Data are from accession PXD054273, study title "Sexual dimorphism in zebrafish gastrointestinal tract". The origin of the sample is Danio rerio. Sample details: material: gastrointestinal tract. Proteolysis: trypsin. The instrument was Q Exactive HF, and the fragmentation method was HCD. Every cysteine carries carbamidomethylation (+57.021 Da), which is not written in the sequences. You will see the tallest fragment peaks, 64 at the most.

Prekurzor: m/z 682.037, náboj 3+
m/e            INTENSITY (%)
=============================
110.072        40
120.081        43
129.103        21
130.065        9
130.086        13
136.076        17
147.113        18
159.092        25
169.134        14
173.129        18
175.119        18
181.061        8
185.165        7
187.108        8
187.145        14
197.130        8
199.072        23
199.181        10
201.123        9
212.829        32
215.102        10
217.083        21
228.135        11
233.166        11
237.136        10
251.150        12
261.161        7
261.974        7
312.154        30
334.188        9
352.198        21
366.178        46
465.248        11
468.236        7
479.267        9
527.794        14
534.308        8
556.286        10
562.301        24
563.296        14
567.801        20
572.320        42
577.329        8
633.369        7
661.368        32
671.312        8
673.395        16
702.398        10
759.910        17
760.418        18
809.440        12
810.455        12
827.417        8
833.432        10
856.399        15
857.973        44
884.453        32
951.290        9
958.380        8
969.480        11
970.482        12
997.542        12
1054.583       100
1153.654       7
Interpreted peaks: y1 +R = 175.119 | y6 = 673.395 | y7 +H = 810.455 | y8²⁺ +F = 479.267 | y9 +P = 1054.583 | y9²⁺ = 527.794 | y10 +V = 1153.654 | y10²⁺ = 577.329 | y12²⁺ +LH = 702.398 | y13²⁺ +D = 759.910 | y14²⁺ +V = 809.440 | y15²⁺ +P = 857.973 | y15³⁺ = 572.320 | b2 +ES = 217.083 | b2-H2O = 199.072 | b3-H2O = 312.154 | int. HVP = 334.188 | int. DLH = 366.178 | int. VDLH = 465.248 | int. PVDLH = 562.301 | int. PVDLHV = 661.368 | immonium H = 110.072 | immonium F = 120.081 | y13²⁺ iso1 = 760.418
ID: ESLPVDLHVPFHSLQAVR, very high, 99%
Modifications: none
Chemical formula: C93H146N26O26
Calculated monoisotopic mass: 2043.0902 Da
Explained intensity: 54%
Backbone bonds with an ion: 11 of 17
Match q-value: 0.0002
Source protein: Carboxypeptidase A1 (cpa1, Q4VBJ2)
Measured neutral mass: 2043.089 Da
Order not fixed by the main ion series: E1-S2, L7-H8, S13-V17